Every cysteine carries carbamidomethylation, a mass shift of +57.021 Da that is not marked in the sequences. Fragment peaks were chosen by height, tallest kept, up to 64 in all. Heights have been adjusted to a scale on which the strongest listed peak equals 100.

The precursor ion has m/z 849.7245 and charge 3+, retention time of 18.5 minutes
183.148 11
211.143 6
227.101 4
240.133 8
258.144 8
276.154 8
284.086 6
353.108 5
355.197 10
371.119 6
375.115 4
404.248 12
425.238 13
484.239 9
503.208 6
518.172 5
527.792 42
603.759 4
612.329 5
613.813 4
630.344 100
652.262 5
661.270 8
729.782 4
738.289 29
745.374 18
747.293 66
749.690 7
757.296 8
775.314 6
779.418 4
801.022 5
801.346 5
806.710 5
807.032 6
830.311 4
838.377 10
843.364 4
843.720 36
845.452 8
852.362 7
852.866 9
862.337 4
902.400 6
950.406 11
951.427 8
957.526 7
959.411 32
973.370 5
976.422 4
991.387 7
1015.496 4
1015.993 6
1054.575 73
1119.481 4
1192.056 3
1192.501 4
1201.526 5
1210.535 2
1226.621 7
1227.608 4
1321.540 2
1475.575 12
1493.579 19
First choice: EGDSEKESEKSDGDPIVDPEKEK (0.99)
Mods: none
Calculated monoisotopic mass: 2546.1508 Da
Precursor error: +0.4 ppm
From protein: SWI/SNF complex subunit SMARCC2 (SMARCC2, Q8TAQ2)
Position in protein: 803-825
Taxon: Homo sapiens
Observed mass: 2546.152 Da
Assigned peaks: y(2) +EK = 276.154, y(3) +K = 404.248, y(5) +PE = 630.344, y(6) +D = 745.374, y(8) +IV = 957.526, y(9) +P = 1054.575, y(9)^2 = 527.792, y(11) +GD = 1226.621, y(11)^2 = 613.813, y(18)^2 = 1015.496, y(22)^3 = 806.710, b(5) = 518.172, b(7) +KE = 775.314, b(8) +S = 862.337, b(9) +E = 991.387, b(10) +K = 1119.481, b(11)^2 +S = 603.759, b(12) +D = 1321.540, b(12)^2 = 661.270, b(14) +GD = 1493.579, b(14)^2 = 747.293, b(16)^2 +PI = 852.362, b(18)^2 +VD = 959.411, y(2)-H2O = 258.144, y(5)-H2O = 612.329, b(3)-H2O = 284.086, b(4)-H2O = 371.119, b(7)-H2O = 757.296, b(9)-H2O = 973.370, b(12)-H2O^2 = 652.262, b(14)-H2O = 1475.575, b(14)-H2O^2 = 738.289, b(16)-H2O^2 = 843.364, b(18)-H2O^2 = 950.406, b(22)-NH3^2 = 1192.501, p-H2O^3 = 843.720, internal PI-CO = 183.148, internal PI = 211.143, internal PE = 227.101, internal PEK = 355.197, internal SDGD = 375.115, internal DPIV = 425.238, internal PEKE = 484.239, b(16)^2 isotope = 852.866, y(18)^2 isotope = 1015.993

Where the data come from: The biological material was derived from Homo sapiens. Recorded for this sample: strain: K562; treatment: none (nuclear proteome); extract: nuclear extract, FASP digest; method: label-free, SAX fractionation; fraction: SAX pH 3. Proteins were proteolysed with trypsin. Note that fragmentation was by HCD.